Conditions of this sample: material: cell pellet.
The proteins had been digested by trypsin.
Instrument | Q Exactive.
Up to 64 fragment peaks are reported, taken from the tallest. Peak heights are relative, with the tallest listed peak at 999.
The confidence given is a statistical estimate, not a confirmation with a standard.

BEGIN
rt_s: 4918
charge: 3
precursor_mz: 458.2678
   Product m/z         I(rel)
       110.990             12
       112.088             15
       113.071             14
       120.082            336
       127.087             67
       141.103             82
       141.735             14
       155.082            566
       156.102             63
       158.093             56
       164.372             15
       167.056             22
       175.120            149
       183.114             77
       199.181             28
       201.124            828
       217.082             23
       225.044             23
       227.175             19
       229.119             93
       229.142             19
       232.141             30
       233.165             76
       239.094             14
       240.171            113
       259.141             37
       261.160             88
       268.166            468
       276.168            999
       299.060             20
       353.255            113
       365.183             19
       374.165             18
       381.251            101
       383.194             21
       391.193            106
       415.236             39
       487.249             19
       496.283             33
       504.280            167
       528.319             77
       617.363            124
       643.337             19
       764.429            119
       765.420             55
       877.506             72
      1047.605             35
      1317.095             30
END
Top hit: DLPGIIFIIDTR
Estimated probability: 75%
Competing matches: DLPGILFIIDTR (prob. 25%)
The sequence fits with Ile and with Leu.
Fragment assignments (top candidate): 112.088 R-NH3 immonium; 120.082 F immonium; 127.087 int. PG-CO; 155.082 int. PG; 158.093 y1-NH3; 175.120 y1; 199.181 int. II-CO; 201.124 a2; 217.082 int. DT; 227.175 int. II; 229.119 b2; 233.165 int. IF-CO; 259.141 y2-NH3; 261.160 int. IF; 268.166 int. LPG; 276.168 y2; 365.183 b4-H2O; 374.165 y3-NH3; 381.251 int. LPGI; 383.194 b4; 391.193 y3; 487.249 y4-NH3; 496.283 b5; 504.280 y4; 528.319 int. PGIIF; 617.363 y5; 764.429 y6; 877.506 y7; 1047.605 y9